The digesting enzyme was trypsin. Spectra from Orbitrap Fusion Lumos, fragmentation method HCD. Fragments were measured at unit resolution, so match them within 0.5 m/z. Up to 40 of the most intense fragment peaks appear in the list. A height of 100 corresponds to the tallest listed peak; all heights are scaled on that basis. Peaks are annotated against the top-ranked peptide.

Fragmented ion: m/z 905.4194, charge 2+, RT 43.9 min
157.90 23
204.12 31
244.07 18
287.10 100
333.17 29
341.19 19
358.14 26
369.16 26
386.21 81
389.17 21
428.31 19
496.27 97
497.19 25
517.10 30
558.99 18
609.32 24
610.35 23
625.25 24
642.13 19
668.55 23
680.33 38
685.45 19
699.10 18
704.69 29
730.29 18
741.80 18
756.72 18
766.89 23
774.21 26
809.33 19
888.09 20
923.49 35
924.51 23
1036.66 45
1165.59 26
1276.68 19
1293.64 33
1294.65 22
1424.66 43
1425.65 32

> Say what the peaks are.
y2 204.12, y3 333.17, y4 496.27, y5 609.32, y6 680.33, y7 809.33, y8 923.49, y9 1036.66, y10 1165.59, y11 1293.64, y12 1424.66, b1 157.90, b2 287.10, b3 386.21, b4 517.10, b6 774.21, y11-17 1276.68, b3-17 369.16, a3 358.14, y4+i 497.19, y8+i 924.51, y11+i 1294.65, y12+i 1425.65

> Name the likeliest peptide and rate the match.
* [Carbamyl]-NEVMQEINEALYEGK (confidence 0.85)

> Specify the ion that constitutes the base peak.
That's b2 at m/z 287.10, in other words the first 2 residues (NE), charge 1+.